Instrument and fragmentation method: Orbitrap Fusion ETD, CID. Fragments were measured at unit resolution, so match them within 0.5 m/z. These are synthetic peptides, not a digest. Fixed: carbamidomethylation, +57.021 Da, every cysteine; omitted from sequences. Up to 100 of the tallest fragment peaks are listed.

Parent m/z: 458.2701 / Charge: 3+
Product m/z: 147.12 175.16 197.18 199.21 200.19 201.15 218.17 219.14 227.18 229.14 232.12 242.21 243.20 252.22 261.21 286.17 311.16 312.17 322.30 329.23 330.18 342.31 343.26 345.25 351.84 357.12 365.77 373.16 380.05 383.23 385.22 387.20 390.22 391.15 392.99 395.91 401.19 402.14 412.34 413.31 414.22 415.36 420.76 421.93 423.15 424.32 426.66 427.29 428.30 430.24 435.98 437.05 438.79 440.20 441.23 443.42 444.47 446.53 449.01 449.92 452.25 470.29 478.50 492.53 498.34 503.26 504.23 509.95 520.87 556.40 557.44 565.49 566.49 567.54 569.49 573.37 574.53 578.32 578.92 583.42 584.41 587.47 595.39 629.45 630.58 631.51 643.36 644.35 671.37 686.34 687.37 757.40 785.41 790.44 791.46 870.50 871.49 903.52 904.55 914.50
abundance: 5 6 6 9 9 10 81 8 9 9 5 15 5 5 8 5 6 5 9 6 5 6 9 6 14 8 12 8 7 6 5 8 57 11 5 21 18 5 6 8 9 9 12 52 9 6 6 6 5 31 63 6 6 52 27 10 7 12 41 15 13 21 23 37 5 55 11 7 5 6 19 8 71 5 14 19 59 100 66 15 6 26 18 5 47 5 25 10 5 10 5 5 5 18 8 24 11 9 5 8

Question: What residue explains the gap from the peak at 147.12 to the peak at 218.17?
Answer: The gap comes to 71.05. The residue that fits is alanine (A), residue mass 71.04.

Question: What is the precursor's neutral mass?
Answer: The value is 1371.788 Da, the product of (m/z − 1.00728) and 3.

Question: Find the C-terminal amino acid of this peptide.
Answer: K (lysine).

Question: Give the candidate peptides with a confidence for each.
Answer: IKLDLFS(-h2o)ALGDAK [fairly high, 90%]

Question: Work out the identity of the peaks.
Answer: y1 at 147.12, y2-H2O at 200.19, y2-NH3 at 201.15, y2 at 218.17, b2 at 242.21, y7^2+ at 322.30, b6^2+ at 365.77, y4-NH3 at 373.16, y4 at 390.22, y4 isotope at 391.15, y8^2+ at 395.91, b8^2+ at 435.98, b4 at 470.29, b9^2+ at 492.53, y5 at 503.26, y5 isotope at 504.23, y10^2+ at 509.95, b10^2+ at 520.87, y11^2+ at 566.49, b11-H2O^2+ at 569.49, b11^2+ at 578.32, b5 at 583.42, b5 isotope at 584.41, y12^2+ at 630.58, y7 at 643.36, y7 isotope at 644.35, y8 at 790.44, y8 isotope at 791.46, b8 at 870.50, b8 isotope at 871.49, y9 at 903.52, y9 isotope at 904.55

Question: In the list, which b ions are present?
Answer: b2, b4, b5, b6, b8, b9, b10 and b11.

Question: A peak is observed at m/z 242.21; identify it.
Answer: m/z 242.21, ion b2, the first 2 residues (IK), charge 1+.